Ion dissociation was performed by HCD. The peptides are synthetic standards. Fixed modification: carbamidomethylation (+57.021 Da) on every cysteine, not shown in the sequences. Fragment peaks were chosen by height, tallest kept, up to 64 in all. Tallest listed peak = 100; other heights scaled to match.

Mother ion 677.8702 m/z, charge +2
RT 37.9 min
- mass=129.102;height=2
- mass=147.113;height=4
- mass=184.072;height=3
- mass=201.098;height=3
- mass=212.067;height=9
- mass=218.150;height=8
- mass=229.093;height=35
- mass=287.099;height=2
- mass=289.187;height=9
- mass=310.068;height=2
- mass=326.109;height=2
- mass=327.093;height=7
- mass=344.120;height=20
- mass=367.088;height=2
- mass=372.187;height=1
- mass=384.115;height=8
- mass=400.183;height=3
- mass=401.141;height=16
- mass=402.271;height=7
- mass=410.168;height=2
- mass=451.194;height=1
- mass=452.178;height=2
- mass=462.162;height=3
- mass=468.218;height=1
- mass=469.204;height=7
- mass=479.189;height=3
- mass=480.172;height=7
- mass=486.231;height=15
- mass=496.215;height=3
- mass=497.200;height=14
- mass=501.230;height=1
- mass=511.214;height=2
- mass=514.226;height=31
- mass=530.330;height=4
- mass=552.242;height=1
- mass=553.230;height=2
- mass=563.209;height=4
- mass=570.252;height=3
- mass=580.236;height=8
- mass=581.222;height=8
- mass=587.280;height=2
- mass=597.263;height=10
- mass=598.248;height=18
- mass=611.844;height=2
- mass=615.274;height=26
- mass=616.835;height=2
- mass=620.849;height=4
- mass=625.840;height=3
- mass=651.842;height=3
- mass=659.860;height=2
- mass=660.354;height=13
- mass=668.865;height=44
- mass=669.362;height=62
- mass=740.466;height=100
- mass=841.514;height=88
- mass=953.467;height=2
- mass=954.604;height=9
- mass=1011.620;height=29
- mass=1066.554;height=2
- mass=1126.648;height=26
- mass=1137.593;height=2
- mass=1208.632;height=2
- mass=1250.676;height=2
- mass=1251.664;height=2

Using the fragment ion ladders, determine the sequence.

Taking the precursor at m/z 677.8702 with its charge of 2+, we get a neutral mass of 1353.726 Da.

The y ladder begins at 19.018 (water plus a proton) and is read from the C-terminus:
y1 147.113: +128.095 = K
y2 218.150: +71.037 = A
y3 289.187: +71.037 = A
y4 402.271: +113.084 = L/I
y5 530.330: +128.059 = Q
y7 740.466: +210.136 = possibly L/I + P (order not shown)
y8 841.514: +101.048 = T
y9 954.604: +113.090 = L/I
y10 1011.620: +57.016 = G
y11 1126.648: +115.028 = D
Remaining mass between the last y ion and MH+: 228.09 = possibly M + P, or N + N (order not shown)

b series, read from the N-terminus, beginning at a proton (1.007):
b2 229.093: +228.086 = possibly M + P, or N + N (order not shown)
b3 344.120: +115.027 = D
b4 401.141: +57.021 = G
b5 514.226: +113.085 = L/I
b6 615.274: +101.048 = T
b? 953.467: +338.193 = an open gap
b? 1066.554: +113.087 = L/I
b? 1137.593: +71.039 = A
b? 1208.632: +71.039 = A
MH+ less water exceeds the last b ion by 128.09, corresponding to K

Putting the steps together: [gap 228.086]DGLT[gap 210.136]QLAAK. This is not a full sequence. L is written for L/I.

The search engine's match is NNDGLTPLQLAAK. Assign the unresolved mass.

- NN: calculated 228.086, observed 228.086
- PL: calculated 210.137, observed 210.136
The peptide's calculated mass is 1353.725 Da.

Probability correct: 0.99
Peak assignments: 740.466 = y7, 841.514 = y8, 669.362 = precursor-NH3++, 668.865 = precursor-H2O++, 229.093 = b2, 514.226 = b5, 1011.620 = y10, 1126.648 = y11, 615.274 = b6, 344.120 = b3, 598.248 = b6-NH3, 401.141 = b4, 486.231 = a5, 497.200 = b5-NH3, 597.263 = b6-H2O, 954.604 = y9, 212.067 = b2-NH3, 289.187 = y3, 218.150 = y2, 384.115 = b4-NH3, 402.271 = y4, 327.093 = b3-NH3, 620.849 = y12++, 147.113 = y1, 530.330 = y5, 496.215 = b5-H2O, 201.098 = a2, 400.183 = NDGL internal, 587.280 = a6, 129.102 = y1-H2O, 1137.593 = b11, 1066.554 = b10, 326.109 = b3-H2O, 1208.632 = b12, 611.844 = y12-H2O++, 287.099 = NDG internal, 953.467 = b9